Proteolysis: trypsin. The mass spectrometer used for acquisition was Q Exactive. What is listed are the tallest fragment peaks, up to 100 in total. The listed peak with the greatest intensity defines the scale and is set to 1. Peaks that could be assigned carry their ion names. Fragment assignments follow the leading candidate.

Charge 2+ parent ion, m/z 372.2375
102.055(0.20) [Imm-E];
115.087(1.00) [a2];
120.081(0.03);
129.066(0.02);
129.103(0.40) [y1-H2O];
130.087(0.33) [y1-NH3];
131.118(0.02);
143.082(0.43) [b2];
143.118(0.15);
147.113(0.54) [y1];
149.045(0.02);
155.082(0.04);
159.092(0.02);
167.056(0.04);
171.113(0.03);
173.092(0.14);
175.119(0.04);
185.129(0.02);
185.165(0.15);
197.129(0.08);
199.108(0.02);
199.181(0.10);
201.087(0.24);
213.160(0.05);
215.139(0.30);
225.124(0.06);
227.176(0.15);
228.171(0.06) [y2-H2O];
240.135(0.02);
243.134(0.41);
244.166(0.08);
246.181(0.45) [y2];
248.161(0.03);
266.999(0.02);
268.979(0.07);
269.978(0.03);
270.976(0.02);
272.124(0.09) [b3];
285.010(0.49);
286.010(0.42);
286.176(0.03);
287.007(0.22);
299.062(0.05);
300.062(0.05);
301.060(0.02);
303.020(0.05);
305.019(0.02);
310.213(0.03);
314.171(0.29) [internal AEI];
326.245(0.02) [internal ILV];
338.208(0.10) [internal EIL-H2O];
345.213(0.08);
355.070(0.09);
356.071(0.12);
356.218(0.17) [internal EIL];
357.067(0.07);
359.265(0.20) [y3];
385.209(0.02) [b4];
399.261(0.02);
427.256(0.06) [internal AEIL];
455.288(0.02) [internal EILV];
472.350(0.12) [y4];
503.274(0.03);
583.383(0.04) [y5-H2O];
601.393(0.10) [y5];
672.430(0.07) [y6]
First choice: AAEILVK (confidence 0.99)
Mods: none | Mass error: +2.1 ppm | Explained intensity: 53% | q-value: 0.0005 | Residues the ladder does not order: none